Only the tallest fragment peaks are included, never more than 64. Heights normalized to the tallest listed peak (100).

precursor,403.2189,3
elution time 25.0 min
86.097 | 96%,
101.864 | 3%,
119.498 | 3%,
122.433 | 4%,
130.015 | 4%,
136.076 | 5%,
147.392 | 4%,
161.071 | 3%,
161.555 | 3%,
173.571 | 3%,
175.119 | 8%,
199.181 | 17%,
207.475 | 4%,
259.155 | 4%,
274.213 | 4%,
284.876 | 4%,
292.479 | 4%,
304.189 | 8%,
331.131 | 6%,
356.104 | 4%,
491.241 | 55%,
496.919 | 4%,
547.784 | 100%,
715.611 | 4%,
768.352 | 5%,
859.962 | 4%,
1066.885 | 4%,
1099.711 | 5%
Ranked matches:
* ILGRDVYSER - 0.90
Modified residues: none
Molecular formula: C52H86N16O17
Theoretical neutral mass: 1206.6357 Da
Precursor error: -0.7 ppm
Backbone bonds with an ion: 4 of 9
Order not shown by the fragments: G3-R4, D5-E9
Peak assignments:
547.784 y9++
86.097 immonium L/I
491.241 y8++
199.181 a2
175.119 y1
768.352 y6
136.076 immonium Y

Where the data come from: The specimen is from Synechocystis sp. PCC 6803 substr. GT-I. Sample conditions: strain: PCC 6803 substrain GT-I; material: cells; medium: BG-11; setting: turbidostat photobioreactor, artificial day-night light regime, 7% CO2. enzyme=trypsin. Acquired on Q Exactive HF with HCD.